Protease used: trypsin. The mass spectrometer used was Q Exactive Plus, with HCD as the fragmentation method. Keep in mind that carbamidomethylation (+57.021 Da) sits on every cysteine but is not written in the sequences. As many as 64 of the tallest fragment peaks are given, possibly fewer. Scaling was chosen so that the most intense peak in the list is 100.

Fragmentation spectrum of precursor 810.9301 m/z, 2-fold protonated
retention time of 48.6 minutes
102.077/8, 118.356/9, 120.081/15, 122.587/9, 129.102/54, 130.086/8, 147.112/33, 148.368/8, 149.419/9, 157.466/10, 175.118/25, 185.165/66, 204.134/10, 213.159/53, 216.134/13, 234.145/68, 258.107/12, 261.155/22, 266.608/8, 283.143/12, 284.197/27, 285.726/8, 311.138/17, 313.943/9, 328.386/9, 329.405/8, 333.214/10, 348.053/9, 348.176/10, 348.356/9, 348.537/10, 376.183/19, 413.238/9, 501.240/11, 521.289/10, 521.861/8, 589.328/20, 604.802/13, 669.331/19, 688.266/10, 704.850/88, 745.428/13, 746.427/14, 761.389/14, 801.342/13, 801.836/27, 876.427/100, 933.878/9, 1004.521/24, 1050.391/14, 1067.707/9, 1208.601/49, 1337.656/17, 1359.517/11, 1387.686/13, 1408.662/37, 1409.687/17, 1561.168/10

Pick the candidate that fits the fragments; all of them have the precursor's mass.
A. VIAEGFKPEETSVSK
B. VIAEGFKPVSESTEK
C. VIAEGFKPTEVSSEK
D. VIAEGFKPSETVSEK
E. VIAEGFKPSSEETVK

A, namely VIAEGFKPEETSVSK. b and y ions matched to peaks: 17 for A, 13 for B, 13 for C, 13 for D and 13 for E.

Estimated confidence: 0.99
Peak annotations: 120.08 Imm-F, 129.10 y1-H2O, 130.09 y1-NH3, 147.11 y1, 185.17 a2, 213.16 b2, 216.13 y2-H2O, 234.15 y2, 258.11 AEG internal, 284.20 b3, 333.21 y3, 413.24 b4, 521.29 y5, 604.80 y11^2+, 669.33 y12^2+, 704.85 y13^2+, 745.43 b7, 761.39 y14^2+, 876.43 y8, 1004.52 y9, 1208.60 y11, 1337.66 y12, 1387.69 b13